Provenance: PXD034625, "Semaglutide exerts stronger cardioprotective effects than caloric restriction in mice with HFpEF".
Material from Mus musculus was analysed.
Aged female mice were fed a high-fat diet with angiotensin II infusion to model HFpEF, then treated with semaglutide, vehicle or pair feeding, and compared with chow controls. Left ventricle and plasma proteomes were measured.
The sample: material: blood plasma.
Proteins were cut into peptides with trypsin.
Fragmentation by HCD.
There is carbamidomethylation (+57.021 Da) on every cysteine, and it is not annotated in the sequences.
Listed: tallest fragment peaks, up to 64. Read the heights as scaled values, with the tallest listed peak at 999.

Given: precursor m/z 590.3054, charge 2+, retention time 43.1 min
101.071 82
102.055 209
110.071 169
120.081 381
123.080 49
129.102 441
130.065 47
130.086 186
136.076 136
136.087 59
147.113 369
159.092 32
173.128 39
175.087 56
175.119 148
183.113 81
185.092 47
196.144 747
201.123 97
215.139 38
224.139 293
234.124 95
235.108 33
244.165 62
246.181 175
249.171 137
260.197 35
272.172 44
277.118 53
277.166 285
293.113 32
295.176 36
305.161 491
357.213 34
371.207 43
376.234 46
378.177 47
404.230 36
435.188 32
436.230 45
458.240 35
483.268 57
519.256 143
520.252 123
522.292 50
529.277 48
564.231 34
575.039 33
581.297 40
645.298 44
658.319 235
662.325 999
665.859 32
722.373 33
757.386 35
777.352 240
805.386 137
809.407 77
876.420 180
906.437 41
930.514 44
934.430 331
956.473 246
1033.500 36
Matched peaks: no assignments
Possible identities: unassigned